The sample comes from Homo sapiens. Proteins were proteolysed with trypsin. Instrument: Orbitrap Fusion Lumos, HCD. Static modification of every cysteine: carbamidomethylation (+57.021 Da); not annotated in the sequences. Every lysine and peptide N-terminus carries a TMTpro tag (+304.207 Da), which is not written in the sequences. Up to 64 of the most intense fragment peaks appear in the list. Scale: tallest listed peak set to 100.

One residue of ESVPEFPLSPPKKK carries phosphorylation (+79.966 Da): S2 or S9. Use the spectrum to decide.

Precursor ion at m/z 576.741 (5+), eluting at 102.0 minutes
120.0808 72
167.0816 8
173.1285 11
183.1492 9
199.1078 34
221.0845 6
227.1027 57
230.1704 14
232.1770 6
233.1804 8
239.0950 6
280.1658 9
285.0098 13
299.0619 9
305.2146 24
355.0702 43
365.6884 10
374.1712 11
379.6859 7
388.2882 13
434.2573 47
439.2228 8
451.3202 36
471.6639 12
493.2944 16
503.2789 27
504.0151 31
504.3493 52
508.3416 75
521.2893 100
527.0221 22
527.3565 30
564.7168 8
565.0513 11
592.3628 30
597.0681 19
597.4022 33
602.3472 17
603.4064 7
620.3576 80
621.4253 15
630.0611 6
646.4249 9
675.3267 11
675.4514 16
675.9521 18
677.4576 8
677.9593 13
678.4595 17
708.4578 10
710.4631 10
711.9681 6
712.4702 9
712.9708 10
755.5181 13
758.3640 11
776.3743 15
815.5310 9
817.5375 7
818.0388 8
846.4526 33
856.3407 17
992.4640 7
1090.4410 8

With the modification at S9, the peptide reads ESVPEFPLS(+79.97)PPKKK. The evidence from b2 at 521.2893, b3 at 620.3576 and b5 at 846.4526 fits S9 and not S2.

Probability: 0.99
Peak labels: 120.0808 imm(F); 305.2146 whole tag; 374.1712 int PEF; 434.2573 b1; 451.3202 y1; 471.6639 y4+++; 493.2944 a2; 503.2789 b2-H2O; 504.0151 y5+++; 504.3493 y5+++ isotope; 521.2893 b2; 592.3628 a3; 602.3472 b3-H2O; 620.3576 b3; 755.5181 y5++; 846.4526 b5